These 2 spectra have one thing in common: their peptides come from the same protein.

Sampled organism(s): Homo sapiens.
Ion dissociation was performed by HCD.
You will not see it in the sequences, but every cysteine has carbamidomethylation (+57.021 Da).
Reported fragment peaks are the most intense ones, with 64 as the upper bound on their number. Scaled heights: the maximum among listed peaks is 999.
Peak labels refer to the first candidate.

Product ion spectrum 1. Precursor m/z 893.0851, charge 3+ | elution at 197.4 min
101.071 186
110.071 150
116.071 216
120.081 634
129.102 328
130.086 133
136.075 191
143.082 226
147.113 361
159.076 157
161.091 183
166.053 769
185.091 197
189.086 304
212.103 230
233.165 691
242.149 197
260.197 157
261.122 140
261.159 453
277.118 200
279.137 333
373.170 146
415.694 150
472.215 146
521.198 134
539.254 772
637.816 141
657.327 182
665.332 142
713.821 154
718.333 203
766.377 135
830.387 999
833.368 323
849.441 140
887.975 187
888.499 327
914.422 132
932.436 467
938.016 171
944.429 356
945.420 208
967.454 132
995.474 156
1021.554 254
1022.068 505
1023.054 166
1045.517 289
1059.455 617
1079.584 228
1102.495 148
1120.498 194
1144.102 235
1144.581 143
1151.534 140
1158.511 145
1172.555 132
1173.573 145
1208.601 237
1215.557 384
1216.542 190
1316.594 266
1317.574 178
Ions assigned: y1 = 166.053; y2 = 279.137; y4 = 539.254; y7 = 830.387; y7^2 = 415.694; y8 = 944.429; y9 = 1059.455; y10 = 1158.511; y11 = 1215.557; y12 = 1316.594; b2 = 189.086; b4 = 373.170; y13-H2O^2 = 713.821; b11-H2O = 1102.495; a2 = 161.091; TG internal = 159.076; PS internal = 185.091; NP internal = 212.103; IQ internal = 242.149; PY internal = 261.122; immonium Q = 101.071; immonium H = 110.071; immonium F = 120.081; immonium Y = 136.075
Best match: STPSGFTLDDVIQTGVDNPGHPYIM[Oxidation]
Est. probability: 0.99

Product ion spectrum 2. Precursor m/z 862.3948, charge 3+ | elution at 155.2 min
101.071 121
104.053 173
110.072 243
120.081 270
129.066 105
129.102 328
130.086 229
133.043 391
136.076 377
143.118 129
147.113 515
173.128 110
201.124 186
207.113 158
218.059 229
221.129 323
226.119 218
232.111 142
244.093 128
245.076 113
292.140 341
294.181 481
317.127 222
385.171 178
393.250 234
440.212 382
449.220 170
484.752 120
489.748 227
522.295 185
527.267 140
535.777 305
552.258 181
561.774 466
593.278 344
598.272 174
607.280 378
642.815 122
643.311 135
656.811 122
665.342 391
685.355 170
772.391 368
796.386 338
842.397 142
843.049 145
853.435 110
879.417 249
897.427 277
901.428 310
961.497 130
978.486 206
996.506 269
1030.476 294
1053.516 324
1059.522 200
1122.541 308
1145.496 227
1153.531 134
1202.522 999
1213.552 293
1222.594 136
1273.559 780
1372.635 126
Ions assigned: y1 = 147.113; y2 = 294.181; y3 = 393.250; y4 = 522.295; y5 = 685.355; y6 = 772.391; y7 = 901.428; y8 = 1030.476; y9 = 1145.496; y10 = 1202.522; y11 = 1273.559; y12 = 1372.635; b3 = 292.140; b5 = 552.258; b6 = 665.342; b7 = 796.386; b8 = 897.427; b8^2 = 449.220; b9 = 996.506; b10 = 1053.516; b10^2 = 527.267; b11 = 1213.552; b11^2 = 607.280; b12^2 = 656.811; y1-H2O = 129.102; y1-NH3 = 130.086; b8-H2O = 879.417; b8-H2O^2 = 440.212; b9-H2O = 978.486; b9-H2O^2 = 489.748; b11-H2O^2 = 598.272; AG-CO internal = 101.071; AG internal = 129.066; TV-CO internal = 173.128; TV internal = 201.124; GC internal = 218.059; AGD internal = 244.093; DE internal = 245.076; VGC internal = 317.127; immonium M = 104.053; immonium H = 110.072; immonium F = 120.081; immonium C(cam) = 133.043; immonium Y = 136.076
Best match: PGHPYIMTVGCVAGDEESYEVFK
Est. probability: 0.99

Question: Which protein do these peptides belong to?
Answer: Creatine kinase B-type (CKB, P12277).

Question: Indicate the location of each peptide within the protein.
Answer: STPSGFTLDDVIQTGVDNPGHPYIM (46-70), PGHPYIMTVGCVAGDEESYEVFK (64-86).

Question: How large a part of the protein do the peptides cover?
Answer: 41 of its 381 residues (11%).